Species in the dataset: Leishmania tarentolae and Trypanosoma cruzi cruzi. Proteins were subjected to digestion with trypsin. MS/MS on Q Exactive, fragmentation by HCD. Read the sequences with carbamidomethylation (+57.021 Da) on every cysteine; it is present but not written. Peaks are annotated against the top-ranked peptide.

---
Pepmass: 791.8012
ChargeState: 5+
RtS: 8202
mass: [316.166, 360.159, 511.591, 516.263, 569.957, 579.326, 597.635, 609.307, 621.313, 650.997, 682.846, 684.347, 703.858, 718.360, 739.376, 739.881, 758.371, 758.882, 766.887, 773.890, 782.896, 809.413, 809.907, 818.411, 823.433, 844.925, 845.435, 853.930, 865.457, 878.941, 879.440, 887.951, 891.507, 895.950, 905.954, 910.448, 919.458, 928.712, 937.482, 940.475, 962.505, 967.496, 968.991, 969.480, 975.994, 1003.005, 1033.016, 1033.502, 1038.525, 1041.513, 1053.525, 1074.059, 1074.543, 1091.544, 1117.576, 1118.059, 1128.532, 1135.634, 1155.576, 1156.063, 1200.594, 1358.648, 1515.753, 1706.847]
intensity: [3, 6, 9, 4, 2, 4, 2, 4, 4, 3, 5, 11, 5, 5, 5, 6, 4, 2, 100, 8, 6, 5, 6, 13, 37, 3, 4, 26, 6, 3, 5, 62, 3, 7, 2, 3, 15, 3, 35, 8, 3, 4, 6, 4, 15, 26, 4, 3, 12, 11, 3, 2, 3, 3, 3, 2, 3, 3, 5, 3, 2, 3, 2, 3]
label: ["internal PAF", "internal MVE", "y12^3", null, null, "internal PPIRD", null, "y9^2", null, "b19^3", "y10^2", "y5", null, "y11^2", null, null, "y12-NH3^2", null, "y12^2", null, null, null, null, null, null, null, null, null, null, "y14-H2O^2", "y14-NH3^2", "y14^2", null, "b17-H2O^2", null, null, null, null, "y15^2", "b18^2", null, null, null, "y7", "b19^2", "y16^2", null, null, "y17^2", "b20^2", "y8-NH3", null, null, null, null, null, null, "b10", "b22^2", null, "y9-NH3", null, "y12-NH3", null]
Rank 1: MLPPIRDPSKPDATMASAAMVELPAFFTERPPWER [good, 90%]
Formula: C178H276N46O50S3
Calculated mass: 3953.9631 Da
Share of listed intensity explained: 62%
Bonds covered: 12 of 34
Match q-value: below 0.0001
Protein: Pentacotripeptide-repeat region of PRORP domain-containing protein (LtaPh_2904451, A0A640KL19)
Observed mass: 3953.970 Da